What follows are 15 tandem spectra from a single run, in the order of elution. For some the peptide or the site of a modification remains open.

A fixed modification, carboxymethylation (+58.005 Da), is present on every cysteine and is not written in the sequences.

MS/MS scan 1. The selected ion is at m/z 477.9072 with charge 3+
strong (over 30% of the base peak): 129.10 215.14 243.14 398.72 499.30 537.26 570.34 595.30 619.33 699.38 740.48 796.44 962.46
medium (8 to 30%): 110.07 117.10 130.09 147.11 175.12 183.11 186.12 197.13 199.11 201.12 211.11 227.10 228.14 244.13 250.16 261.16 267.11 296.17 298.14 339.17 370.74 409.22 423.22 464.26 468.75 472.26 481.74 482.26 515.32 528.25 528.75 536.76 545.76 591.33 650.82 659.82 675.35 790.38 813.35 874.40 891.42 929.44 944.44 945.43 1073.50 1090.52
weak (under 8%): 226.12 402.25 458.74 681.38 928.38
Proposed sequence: LEVQATDREENK [99%]
Calculated monoisotopic mass: 1430.7001 Da; Precursor mass error: -0.3 ppm; Share of listed intensity explained: 48%; Bond coverage: 9 of 11; Order not fixed by the main ion series: R8-E10
Interpreted peaks: y1-H2O (129.10) | y1-NH3 (130.09) | y1 (147.11) | a2 (215.14) | int. VQ (228.14) | b2 (243.14) | y2-NH3 (244.13) | y2 (261.16) | y8^2 (481.74) | y9-H2O^2 (536.76) | y9-NH3^2 (537.26) | y9^2 (545.76) | y10^2 (595.30) | y11-H2O^2 (650.82) | y11^2 (659.82) | y5 (675.35) | y6 (790.38) | y7-NH3 (874.40) | y7 (891.42) | y8-NH3 (945.43) | y8 (962.46) | y9-NH3 (1073.50) | y9 (1090.52)
Looks chimeric with: ELKEHPEAPVQR (3+, m/z 478.26): y1 (175.12) | y3 (402.25) | y4 (499.30) | y5 (570.34) | y6 (699.38) | y7 (796.44)

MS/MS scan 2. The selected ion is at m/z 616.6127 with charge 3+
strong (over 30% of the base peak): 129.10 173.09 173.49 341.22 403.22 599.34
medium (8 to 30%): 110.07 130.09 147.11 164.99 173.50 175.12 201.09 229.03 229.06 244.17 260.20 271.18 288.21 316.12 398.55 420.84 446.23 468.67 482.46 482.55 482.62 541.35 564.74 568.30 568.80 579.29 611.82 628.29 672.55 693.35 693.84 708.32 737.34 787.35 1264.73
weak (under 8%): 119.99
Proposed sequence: AEDM[Oxidation]YSAQSHQAATPPK [99%]
Calculated monoisotopic mass: 1846.8156 Da; Precursor mass error: +0.4 ppm; Share of listed intensity explained: 34%; Bond coverage: 8 of 16; Order not fixed by the main ion series: A1-E2, A7-T14
Interpreted peaks: H immonium (110.07) | y1-H2O (129.10) | y1-NH3 (130.09) | y1 (147.11) | a2 (173.09) | b2 (201.09) | y2 (244.17) | b3 (316.12) | y3 (341.22) | y11^2 (568.30) | y11^2 iso1 (568.80) | y12^2 (611.82) | y13^2 (693.35)

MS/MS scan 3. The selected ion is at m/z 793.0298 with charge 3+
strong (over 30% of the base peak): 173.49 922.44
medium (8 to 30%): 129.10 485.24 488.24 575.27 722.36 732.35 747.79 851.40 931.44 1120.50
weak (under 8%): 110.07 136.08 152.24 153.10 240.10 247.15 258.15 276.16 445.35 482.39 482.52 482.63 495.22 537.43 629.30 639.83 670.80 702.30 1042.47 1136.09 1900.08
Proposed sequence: LKETCVSGEDPTQGADLSPDEK [90%]
Calculated monoisotopic mass: 2376.0639 Da; Precursor mass error: +1.6 ppm; Share of listed intensity explained: 31%; Bond coverage: 6 of 21; Order not fixed by the main ion series: L1-V6, S7-D10, P11-Q13, G14-L17, P19-D20, E21-K22
Interpreted peaks: y1-H2O (129.10) | y2-H2O (258.15) | y2 (276.16) | y4 (488.24) | y5 (575.27) | y12^2 (629.30) | b6 (732.35) | y9 (931.44) | y10-NH3 (1042.47) | b10 (1120.50)

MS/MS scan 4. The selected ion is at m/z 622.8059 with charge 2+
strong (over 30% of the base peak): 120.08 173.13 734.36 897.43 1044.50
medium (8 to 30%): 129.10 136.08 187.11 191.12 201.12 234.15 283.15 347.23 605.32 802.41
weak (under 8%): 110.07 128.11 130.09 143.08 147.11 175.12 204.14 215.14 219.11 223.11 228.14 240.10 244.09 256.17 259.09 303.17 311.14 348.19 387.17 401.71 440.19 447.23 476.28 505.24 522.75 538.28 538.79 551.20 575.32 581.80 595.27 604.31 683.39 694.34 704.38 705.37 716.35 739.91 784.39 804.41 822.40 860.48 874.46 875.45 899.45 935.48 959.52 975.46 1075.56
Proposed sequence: SIFYEEELSK [99%]
Calculated monoisotopic mass: 1243.5972 Da; Precursor mass error: +0.0 ppm; Share of listed intensity explained: 64%; Bond coverage: 8 of 9; Order not fixed by the main ion series: S1-I2
Interpreted peaks: F immonium (120.08) | y1-H2O (129.10) | y1-NH3 (130.09) | Y immonium (136.08) | y1 (147.11) | a2 (173.13) | b2 (201.12) | y2 (234.15) | int. EE (259.09) | int. FY-CO (283.15) | int. FY (311.14) | y3 (347.23) | b3 (348.19) | int. FYE (440.19) | y4 (476.28) | y8^2 (522.75) | int. YEEE (551.20) | y5 (605.32) | y6-H2O (716.35) | y6 (734.36) | y7 (897.43) | y8 (1044.50)

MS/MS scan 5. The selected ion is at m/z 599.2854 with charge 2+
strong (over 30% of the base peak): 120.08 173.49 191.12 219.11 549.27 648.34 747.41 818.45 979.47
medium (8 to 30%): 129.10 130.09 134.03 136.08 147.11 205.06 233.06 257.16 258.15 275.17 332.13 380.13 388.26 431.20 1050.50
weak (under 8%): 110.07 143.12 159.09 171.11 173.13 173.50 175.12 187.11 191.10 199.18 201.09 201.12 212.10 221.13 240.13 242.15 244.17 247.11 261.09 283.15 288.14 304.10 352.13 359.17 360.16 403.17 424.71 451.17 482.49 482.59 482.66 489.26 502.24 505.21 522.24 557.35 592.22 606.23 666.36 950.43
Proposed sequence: FACAVVCIQK [99%]
Calculated monoisotopic mass: 1196.5570 Da; Precursor mass error: -0.6 ppm; Share of listed intensity explained: 77%; Bond coverage: 9 of 9; Order not fixed by the main ion series: none
Interpreted peaks: F immonium (120.08) | y1-H2O (129.10) | y1-NH3 (130.09) | int. AV-CO (143.12) | y1 (147.11) | int. AV (171.11) | a2 (191.12) | int. AC-CO (205.06) | b2 (219.11) | int. AC (233.06) | int. IQ (242.15) | y2-H2O (257.16) | y2-NH3 (258.15) | int. VC (261.09) | y2 (275.17) | int. ACA (304.10) | int. CAV (332.13) | a3 (352.13) | int. VVC (360.16) | b3 (380.13) | y3 (388.26) | int. CIQ (403.17) | int. CAVV (431.20) | b4 (451.17) | int. VCIQ (502.24) | y4 (549.27) | y5 (648.34) | y6 (747.41) | y7 (818.45) | y8 (979.47) | y9 (1050.50)

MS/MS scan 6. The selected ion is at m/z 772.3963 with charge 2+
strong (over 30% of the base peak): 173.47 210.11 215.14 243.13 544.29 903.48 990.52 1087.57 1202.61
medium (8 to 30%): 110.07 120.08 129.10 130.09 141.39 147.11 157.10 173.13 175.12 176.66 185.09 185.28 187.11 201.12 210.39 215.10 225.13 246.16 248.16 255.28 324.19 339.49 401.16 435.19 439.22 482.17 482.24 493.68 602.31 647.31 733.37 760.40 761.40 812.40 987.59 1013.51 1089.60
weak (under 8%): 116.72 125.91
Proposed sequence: ELVDPSGLSEEQLK [99%]
Calculated monoisotopic mass: 1542.7777 Da; Precursor mass error: +0.2 ppm; Share of listed intensity explained: 55%; Bond coverage: 7 of 13; Order not fixed by the main ion series: E1-L2, G7-L8, S9-L13
Interpreted peaks: y1-H2O (129.10) | y1-NH3 (130.09) | y1 (147.11) | int. PS-CO (157.10) | int. LS-CO (173.13) | int. PS (185.09) | int. VD-CO (187.11) | int. LS (201.12) | int. VD (215.10) | a2 (215.14) | b2-H2O (225.13) | b2 (243.13) | b3-H2O (324.19) | b4-H2O (439.22) | y10^2 (544.29) | y6 (733.37) | y8 (903.48) | y9 (990.52) | y10 (1087.57) | y11 (1202.61)

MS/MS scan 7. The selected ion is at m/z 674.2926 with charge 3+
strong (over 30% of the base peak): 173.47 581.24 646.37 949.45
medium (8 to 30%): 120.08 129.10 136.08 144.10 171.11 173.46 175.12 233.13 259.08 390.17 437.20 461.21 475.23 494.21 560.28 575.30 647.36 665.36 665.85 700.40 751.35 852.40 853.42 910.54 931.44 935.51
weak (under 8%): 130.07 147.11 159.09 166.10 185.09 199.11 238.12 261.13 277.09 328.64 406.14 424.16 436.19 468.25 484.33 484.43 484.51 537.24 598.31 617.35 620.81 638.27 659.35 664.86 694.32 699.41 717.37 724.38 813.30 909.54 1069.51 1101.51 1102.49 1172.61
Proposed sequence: EM[Oxidation]FPYEASTPTGISASCR [99%]
Calculated monoisotopic mass: 2019.8554 Da; Precursor mass error: +0.3 ppm; Share of listed intensity explained: 38%; Bond coverage: 10 of 17; Order not fixed by the main ion series: E1-M2, P4-E6, A7-T9, A15-C17
Interpreted peaks: F immonium (120.08) | Y immonium (136.08) | y1 (175.12) | b2-H2O (259.08) | b2 (277.09) | int. PYE (390.17) | b3-H2O (406.14) | b3 (424.16) | int. PYEA (461.21) | y9^2 (475.23) | y4 (494.21) | int. FPYE (537.24) | y5 (581.24) | y6 (694.32) | y7 (751.35) | b6 (813.30) | y8 (852.40) | y9-H2O (931.44) | y9 (949.45)

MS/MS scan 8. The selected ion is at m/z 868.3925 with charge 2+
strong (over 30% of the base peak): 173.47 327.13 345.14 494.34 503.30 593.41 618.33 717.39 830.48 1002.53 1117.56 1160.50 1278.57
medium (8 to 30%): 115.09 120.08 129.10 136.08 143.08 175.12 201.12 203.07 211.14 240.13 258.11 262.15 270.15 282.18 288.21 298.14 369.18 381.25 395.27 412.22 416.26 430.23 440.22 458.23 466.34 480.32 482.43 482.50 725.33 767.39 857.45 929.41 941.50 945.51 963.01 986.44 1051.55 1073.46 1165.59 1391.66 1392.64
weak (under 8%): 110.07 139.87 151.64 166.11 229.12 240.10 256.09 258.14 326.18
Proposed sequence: AADSICDGDLVDSQIR [99%]
Calculated monoisotopic mass: 1734.7730 Da; Precursor mass error: -1.5 ppm; Share of listed intensity explained: 55%; Bond coverage: 14 of 15; Order not fixed by the main ion series: none
Interpreted peaks: a2 (115.09) | b2 (143.08) | y1 (175.12) | int. SI (201.12) | int. DS (203.07) | int. DL (229.12) | b3-H2O (240.10) | b3 (258.11) | y2 (288.21) | b4-H2O (327.13) | b4 (345.14) | y3 (416.26) | a5 (430.23) | b5-H2O (440.22) | b5 (458.23) | y4 (503.30) | y5 (618.33) | y6 (717.39) | y7 (830.48) | y8 (945.51) | y9 (1002.53) | y10 (1117.56) | y11 (1278.57) | y12 (1391.66)

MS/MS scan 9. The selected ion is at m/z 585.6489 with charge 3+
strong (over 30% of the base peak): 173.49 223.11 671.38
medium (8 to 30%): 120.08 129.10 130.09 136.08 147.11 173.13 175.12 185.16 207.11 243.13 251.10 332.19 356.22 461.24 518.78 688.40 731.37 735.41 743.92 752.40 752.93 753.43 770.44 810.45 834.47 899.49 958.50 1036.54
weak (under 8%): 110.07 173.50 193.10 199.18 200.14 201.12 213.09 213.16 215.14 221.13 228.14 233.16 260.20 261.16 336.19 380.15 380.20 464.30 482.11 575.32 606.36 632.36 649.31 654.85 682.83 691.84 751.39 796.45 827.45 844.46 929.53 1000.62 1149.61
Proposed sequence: SYEILLHEVPIEGQK [99%]
Calculated monoisotopic mass: 1753.9251 Da; Precursor mass error: -0.1 ppm; Share of listed intensity explained: 58%; Bond coverage: 11 of 14; Order not fixed by the main ion series: P10-I11, G13-Q14
Interpreted peaks: H immonium (110.07) | y1-H2O (129.10) | y1-NH3 (130.09) | Y immonium (136.08) | y1 (147.11) | int. EI-CO (215.14) | a2 (223.11) | int. EI (243.13) | b2 (251.10) | y3 (332.19) | y6^2 (336.19) | int. EIL (356.22) | b3 (380.15) | int. LHE (380.20) | y4 (461.24) | y9^2 (518.78) | y10^2 (575.32) | y6 (671.38) | y12^2 (688.40) | y13-H2O^2 (743.92) | y13^2 (752.93) | y7-NH3 (753.43) | y7 (770.44) | y14^2 (834.47) | y8 (899.49) | y9 (1036.54)

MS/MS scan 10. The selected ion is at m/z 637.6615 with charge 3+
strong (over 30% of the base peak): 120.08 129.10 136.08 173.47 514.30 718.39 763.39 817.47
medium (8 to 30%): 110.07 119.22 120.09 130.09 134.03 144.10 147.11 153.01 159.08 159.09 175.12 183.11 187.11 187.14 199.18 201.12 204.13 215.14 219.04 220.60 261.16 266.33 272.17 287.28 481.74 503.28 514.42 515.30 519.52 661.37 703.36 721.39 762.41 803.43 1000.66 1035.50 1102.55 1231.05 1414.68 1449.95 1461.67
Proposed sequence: YKDGVVTIGCVGFPNVGK [90%]
Calculated monoisotopic mass: 1909.9608 Da; Precursor mass error: +1.0 ppm; Share of listed intensity explained: 54%; Bond coverage: 8 of 17; Order not fixed by the main ion series: Y1-T7, G9-C10, P14-V16
Interpreted peaks: F immonium (120.08) | y1-H2O (129.10) | y1-NH3 (130.09) | Y immonium (136.08) | y1 (147.11) | int. VT-H2O (183.11) | y2-NH3 (187.11) | int. TI-CO (187.14) | int. VT (201.12) | y2 (204.13) | int. TI (215.14) | int. GC (219.04) | y5 (514.30) | y6 (661.37) | y7 (718.39) | b7 (763.39) | y8 (817.47) | y10 (1035.50)

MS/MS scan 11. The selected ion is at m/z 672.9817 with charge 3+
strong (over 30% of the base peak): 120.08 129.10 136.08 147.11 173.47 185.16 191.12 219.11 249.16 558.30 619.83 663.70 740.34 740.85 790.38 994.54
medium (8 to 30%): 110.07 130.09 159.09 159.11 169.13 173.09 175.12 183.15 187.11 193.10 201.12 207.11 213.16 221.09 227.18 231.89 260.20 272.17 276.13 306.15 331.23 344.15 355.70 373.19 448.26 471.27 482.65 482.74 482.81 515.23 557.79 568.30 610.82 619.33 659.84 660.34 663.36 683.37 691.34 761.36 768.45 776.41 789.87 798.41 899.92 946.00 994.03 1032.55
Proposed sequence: AFGYVCGGEGQHQFFAIK [90%]
Calculated monoisotopic mass: 2015.9200 Da; Precursor mass error: +1.6 ppm; Share of listed intensity explained: 36%; Bond coverage: 7 of 17; Order not fixed by the main ion series: A1-F2, Y4-V5, G7-F15
Interpreted peaks: H immonium (110.07) | F immonium (120.08) | y1-H2O (129.10) | y1-NH3 (130.09) | Y immonium (136.08) | y1 (147.11) | a2 (191.12) | b2 (219.11) | y2 (260.20) | b3 (276.13) | y3 (331.23) | y12^2 (659.84) | y12^2 iso1 (660.34) | y13^2 (740.34) | y13^2 iso1 (740.85) | y16^2 (899.92)

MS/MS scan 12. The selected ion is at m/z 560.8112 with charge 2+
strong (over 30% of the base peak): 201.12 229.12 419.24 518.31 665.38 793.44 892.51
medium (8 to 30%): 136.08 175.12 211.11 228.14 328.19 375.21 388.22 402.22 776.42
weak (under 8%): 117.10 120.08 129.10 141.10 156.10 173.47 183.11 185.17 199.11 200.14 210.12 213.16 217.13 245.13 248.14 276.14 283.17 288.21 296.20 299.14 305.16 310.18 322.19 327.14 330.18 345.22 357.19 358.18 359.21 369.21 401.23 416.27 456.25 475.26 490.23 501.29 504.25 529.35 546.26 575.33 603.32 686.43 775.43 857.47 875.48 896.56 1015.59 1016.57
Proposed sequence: DIVQFVPFR [99%]
Calculated monoisotopic mass: 1119.6077 Da; Precursor mass error: +0.1 ppm; Share of listed intensity explained: 86%; Bond coverage: 7 of 8; Order not fixed by the main ion series: D1-I2
Interpreted peaks: F immonium (120.08) | y1 (175.12) | int. IV-CO (185.17) | int. VQ-CO (200.14) | a2 (201.12) | b2-H2O (211.11) | int. IV (213.16) | int. PF-CO (217.13) | int. VQ (228.14) | b2 (229.12) | int. PF (245.13) | int. QF-CO (248.14) | int. QF (276.14) | y2-NH3 (305.16) | b3-H2O (310.18) | y2 (322.19) | b3 (328.19) | int. VQF (375.21) | y3-H2O (401.23) | y3-NH3 (402.22) | y3 (419.24) | b4 (456.25) | y4-NH3 (501.29) | y4 (518.31) | a5 (575.33) | b5 (603.32) | y5 (665.38) | y6-NH3 (776.42) | y6 (793.44) | y7-NH3 (875.48) | y7 (892.51)

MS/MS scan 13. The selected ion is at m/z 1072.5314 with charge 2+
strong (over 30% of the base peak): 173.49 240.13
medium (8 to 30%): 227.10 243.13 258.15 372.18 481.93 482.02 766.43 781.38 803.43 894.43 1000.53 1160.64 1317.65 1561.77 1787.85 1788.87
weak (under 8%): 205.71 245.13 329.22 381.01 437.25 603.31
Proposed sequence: GTVVPEPFSTESFTLDVYR [90%]
Calculated monoisotopic mass: 2143.0474 Da; Precursor mass error: +0.4 ppm; Share of listed intensity explained: 50%; Bond coverage: 7 of 18; Order not fixed by the main ion series: G1-V3, P5-E6, P7-F8, S9-E11, S12-F13, T14-D16, V17-R19
Interpreted peaks: int. PE (227.10) | b3-H2O (240.13) | int. PF (245.13) | b3 (258.15) | y3 (437.25) | y6 (766.43) | y13^2 (781.38) | y15^2 (894.43) | y8 (1000.53) | y11 (1317.65) | y13 (1561.77) | y15 (1787.85) | b17-H2O (1788.87)

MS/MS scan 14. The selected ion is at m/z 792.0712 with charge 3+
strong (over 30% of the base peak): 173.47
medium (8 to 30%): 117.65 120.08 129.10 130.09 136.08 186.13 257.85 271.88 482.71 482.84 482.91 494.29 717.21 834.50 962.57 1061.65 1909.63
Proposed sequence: GKTM[Oxidation]ADSSYNLEVQNILSFLK [90%]
Calculated monoisotopic mass: 2373.1886 Da; Precursor mass error: +1.3 ppm; Share of listed intensity explained: 43%; Bond coverage: 5 of 20; Order not fixed by the main ion series: G1-K2, T3-E12, N15-L17, S18-K21
Interpreted peaks: F immonium (120.08) | y1-H2O (129.10) | y1-NH3 (130.09) | Y immonium (136.08) | b2 (186.13) | y4 (494.29) | y7 (834.50) | y8 (962.57) | y9 (1061.65)

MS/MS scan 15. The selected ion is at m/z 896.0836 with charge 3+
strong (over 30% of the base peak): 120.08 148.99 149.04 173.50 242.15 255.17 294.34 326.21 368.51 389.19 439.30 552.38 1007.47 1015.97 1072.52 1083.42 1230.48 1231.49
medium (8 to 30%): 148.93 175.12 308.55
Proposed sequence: LQTGFTEPEVLQIFCDTCEAVAR [60%]
Interpreted peaks: F immonium (120.08) | y1 (175.12) | b2 (242.15) | y9 (1083.42) | y10 (1230.48) | y10 iso1 (1231.49)

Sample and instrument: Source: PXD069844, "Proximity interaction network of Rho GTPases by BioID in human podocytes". Sample source (organism): Homo sapiens. BioID proximity labelling in immortalized human podocytes with BirA-tagged RhoA, Rac1 and Cdc42 baits. Baits cover wild-type, nucleotide-free and constitutively active forms to map interactors of each nucleotide state. The sample: material: immortalized podocytes, streptavidin pulldown; treatment: BioID bait Rac1; genotype: wild type. Digestion was done with trypsin. Analysis was carried out on Orbitrap Fusion.